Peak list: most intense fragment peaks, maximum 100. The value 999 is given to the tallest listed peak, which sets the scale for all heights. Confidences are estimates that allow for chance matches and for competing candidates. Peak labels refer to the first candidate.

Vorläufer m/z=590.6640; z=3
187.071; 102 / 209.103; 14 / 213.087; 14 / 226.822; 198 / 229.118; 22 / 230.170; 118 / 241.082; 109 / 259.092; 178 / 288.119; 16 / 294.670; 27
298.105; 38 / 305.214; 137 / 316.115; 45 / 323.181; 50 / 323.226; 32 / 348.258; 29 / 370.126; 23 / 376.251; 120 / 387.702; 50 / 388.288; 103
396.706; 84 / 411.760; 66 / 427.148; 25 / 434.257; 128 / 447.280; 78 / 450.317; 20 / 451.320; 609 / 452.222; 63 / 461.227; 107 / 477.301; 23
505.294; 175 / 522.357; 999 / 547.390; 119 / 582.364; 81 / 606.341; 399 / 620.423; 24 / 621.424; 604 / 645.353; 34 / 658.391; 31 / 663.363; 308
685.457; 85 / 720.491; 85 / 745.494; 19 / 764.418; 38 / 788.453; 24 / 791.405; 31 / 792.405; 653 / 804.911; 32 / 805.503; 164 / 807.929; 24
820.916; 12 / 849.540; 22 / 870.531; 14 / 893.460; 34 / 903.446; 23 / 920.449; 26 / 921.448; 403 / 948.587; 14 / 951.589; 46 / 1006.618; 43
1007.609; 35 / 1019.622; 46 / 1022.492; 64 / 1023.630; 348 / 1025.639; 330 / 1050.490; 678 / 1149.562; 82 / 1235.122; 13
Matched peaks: 451.320 is y1; 522.357 is y2; 621.424 is y3; 720.491 is y4; 849.540 is y5; 434.257 is b1; 505.294 is b2; 606.341 is b3; 663.363 is b4; 792.405 is b5; 921.448 is b6; 1050.490 is b7; 1149.562 is b8; 645.353 is b4-H2O; 477.301 is a2; 1022.492 is a7; 187.071 is GE internal; 229.118 is EV internal; 241.082 is EE-H2O internal; 259.092 is EE internal; 288.119 is TGE internal; 298.105 is GEE-H2O internal; 316.115 is GEE internal; 305.214 is intact tag
Proposed sequence: [TMTpro]-EATGEEEVVAK[TMTpro]
Confidence: 0.99
Modified residues: a TMTpro tag on the N-terminus and a TMTpro tag on K11 | Error: -0.1 ppm | Intensity explained: 67% | Protein match: Uncharacterized protein (Bd3345, Q6MI31) | Protein positions: 135-145 | Order not fixed by the main ion series: none

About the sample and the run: Proteins were digested with trypsin. Data acquired on Orbitrap Fusion Lumos.